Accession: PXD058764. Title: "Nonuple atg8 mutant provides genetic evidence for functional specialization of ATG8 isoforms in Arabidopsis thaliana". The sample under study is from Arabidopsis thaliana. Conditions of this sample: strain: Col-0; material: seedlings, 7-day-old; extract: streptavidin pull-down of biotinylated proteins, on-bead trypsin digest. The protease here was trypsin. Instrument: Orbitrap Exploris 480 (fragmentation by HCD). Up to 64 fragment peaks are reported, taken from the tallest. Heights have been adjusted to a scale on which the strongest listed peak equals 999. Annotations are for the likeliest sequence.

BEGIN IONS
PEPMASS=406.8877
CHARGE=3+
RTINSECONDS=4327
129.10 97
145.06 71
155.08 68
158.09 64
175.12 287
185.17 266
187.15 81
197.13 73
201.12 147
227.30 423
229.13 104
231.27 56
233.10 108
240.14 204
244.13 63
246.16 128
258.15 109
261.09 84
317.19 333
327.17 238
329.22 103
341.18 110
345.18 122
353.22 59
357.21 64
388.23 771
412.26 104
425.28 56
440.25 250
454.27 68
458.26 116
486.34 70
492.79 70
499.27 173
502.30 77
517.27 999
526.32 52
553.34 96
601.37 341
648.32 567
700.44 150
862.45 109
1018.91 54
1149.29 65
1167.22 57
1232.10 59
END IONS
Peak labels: [(175.12, "y1 +R"), (246.16, "y2 +A"), (317.19, "y3 +A"), (388.23, "y4 +A"), (517.27, "y5 +E"), (648.32, "y6 +M"), (862.45, "y8 +TI"), (201.12, "b2 +LS"), (258.15, "b3 +G"), (357.21, "b4 +V"), (458.26, "b5 +T"), (158.09, "y1-NH3"), (229.13, "y2-NH3"), (499.27, "y5-H2O"), (240.14, "b3-H2O"), (440.25, "b5-H2O"), (553.34, "b6-H2O"), (329.22, "a4"), (145.06, "int(SG)"), (233.10, "int(ME-CO)"), (244.13, "int(SGV)"), (261.09, "int(ME)"), (345.18, "int(SGVT)")]
Top hit: LSGVTIMEAAAR
Assignment confidence: firm
Modifications: none
Molecular formula: C51H91N15O17S
Calculated monoisotopic mass: 1217.6438 Da
Intensity explained: 65%
Cleavages seen: 10 of 11
Neutral mass: 1217.641 Da
Order not fixed by the main ion series: L1-S2